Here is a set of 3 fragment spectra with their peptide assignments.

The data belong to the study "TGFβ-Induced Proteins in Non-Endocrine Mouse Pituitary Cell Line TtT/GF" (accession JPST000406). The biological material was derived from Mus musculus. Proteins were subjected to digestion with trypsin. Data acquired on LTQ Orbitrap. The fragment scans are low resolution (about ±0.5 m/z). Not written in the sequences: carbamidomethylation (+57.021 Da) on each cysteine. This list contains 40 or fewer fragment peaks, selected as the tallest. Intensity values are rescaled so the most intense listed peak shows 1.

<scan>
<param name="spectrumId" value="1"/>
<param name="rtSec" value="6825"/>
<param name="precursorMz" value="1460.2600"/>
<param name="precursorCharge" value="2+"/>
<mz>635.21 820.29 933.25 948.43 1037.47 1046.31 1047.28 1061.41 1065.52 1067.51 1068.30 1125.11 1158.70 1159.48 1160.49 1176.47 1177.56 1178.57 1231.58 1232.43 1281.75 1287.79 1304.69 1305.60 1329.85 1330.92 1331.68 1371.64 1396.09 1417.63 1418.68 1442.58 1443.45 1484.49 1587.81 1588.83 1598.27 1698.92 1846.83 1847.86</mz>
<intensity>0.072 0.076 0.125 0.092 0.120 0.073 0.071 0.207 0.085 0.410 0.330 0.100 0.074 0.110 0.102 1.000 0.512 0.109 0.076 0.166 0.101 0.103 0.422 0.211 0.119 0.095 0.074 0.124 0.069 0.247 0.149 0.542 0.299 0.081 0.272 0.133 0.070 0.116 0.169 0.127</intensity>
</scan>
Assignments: 1176.47 y10, 1304.69 y11 +K, 1417.63 y12 +L, 1587.81 y14 +GL, 1846.83 y16 +MQ, 1067.51 y18(2+) +TW, 1125.11 y19(2+) +D, 1281.75 y22(2+) +VTI, 1396.09 y24(2+) +EV, 1061.41 y9-H2O, 1159.48 y10-NH3, 1371.64 b12-H2O, 1484.49 b13-H2O, 1160.49 y10-NH3 isotope, 1177.56 y10 isotope, 1305.60 y11 isotope, 1418.68 y12 isotope, 1588.83 y14 isotope, 1847.86 y16 isotope
Rank 1: EEVVTIDTWMQGLLKPTCLYGQLPK (confidence 0.90)
Intensity explained: 61%
Bond coverage: 9 of 24

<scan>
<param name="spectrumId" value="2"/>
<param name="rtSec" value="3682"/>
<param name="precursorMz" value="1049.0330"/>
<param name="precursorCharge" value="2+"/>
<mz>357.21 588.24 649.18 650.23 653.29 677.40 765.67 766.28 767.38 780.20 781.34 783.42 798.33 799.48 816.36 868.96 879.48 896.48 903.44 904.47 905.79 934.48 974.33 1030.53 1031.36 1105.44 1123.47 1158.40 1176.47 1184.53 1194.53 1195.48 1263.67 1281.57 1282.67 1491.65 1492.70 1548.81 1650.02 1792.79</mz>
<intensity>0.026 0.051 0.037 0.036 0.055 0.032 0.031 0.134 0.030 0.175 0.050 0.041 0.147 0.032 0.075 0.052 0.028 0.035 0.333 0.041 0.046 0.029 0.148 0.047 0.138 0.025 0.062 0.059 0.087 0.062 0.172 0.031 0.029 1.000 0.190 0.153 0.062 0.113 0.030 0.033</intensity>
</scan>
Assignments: 677.40 y7, 903.44 y9 +PE, 974.33 y10 +A, 1184.53 y12 +PL, 1281.57 y13 +P, 1491.65 y15 +PL, 1548.81 y16 +G, 868.96 y18(2+) +ST, 934.48 y19(2+) +M, 816.36 b9, 1123.47 b12 +PPL, 1194.53 b13 +A, 1792.79 b19, 588.24 b7-H2O, 798.33 b9-H2O, 1105.44 b12-H2O, 1176.47 b13-H2O, 766.28 y16-H2O(2+) or y16-NH3(2+), 799.48 b9-H2O isotope, 904.47 y9 isotope, 1195.48 b13 isotope, 1282.67 y13 isotope, 1492.70 y15 isotope
Rank 1: TGAMSTGPLPPLAPEGESVASK (confidence 0.99)
Intensity explained: 77%
Bond coverage: 10 of 21

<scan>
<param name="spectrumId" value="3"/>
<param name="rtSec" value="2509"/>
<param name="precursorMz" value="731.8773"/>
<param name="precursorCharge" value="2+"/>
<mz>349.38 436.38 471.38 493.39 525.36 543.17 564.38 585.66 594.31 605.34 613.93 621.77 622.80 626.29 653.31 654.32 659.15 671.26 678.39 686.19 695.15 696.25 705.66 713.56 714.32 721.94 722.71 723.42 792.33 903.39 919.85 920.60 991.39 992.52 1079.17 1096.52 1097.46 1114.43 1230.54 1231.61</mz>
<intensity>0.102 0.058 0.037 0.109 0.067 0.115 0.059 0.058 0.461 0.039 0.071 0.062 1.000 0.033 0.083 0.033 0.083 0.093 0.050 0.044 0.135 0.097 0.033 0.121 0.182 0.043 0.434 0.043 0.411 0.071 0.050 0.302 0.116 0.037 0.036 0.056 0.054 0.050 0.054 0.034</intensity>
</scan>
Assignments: 349.38 y3 +SSR, 543.17 y5 +GH, 671.26 y6 +Q, 695.15 b6, 792.33 b7 +P, 920.60 b8 +Q, 1114.43 b10 +GH, 653.31 y6-H2O, 678.39 b6-NH3, 903.39 b8-NH3, 1096.52 b10-H2O, 722.71 p-H2O(2+)
Rank 1: VQVDRPPQGHSSR (confidence 0.90)
Intensity explained: 38%
Bond coverage: 4 of 12
Source protein: DNA-directed RNA polymerase, mitochondrial (Polrmt, Q8BKF1)
Location: 84-96